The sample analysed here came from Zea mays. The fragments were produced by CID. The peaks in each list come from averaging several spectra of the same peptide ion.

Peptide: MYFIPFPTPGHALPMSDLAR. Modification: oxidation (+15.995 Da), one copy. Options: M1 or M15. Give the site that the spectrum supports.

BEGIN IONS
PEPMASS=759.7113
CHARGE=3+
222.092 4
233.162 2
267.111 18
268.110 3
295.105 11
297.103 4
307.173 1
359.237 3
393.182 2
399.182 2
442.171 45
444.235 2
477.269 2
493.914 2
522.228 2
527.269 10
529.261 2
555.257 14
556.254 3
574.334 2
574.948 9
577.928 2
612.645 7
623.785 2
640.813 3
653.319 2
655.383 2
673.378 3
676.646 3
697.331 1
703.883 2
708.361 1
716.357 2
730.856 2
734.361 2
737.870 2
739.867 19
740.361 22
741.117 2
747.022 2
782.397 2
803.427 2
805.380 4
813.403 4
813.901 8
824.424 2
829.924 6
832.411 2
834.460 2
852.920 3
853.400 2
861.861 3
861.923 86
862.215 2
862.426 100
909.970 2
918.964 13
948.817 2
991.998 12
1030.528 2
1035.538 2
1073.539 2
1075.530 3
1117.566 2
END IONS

b3 at 442.171, y14^2+ at 739.867 and y16^2+ at 861.923 can be matched with the modification on M15, but not with it on M1. The modification sits at M15, so the peptide is MYFIPFPTPGHALPM(ox)SDLAR.

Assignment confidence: 0.99
Peaks accounted for: [(359.237, "y3"), (805.380, "y7"), (640.813, "y12^2+"), (739.867, "y14^2+"), (813.403, "y15^2+"), (861.923, "y16^2+"), (612.645, "y17^3+"), (991.998, "y18^2+"), (1073.539, "y19^2+"), (295.105, "b2"), (442.171, "b3"), (555.257, "b4"), (730.856, "y14-H2O^2+"), (829.924, "y16-CH4SO^2+"), (852.920, "y16-H2O^2+"), (853.400, "y16-NH3^2+"), (909.970, "y17-NH3^2+"), (267.111, "a2"), (527.269, "a4"), (393.182, "TPGH internal"), (268.110, "a2 M+1"), (556.254, "b4 M+1"), (740.361, "y14^2+ M+1"), (862.426, "y16^2+ M+1")]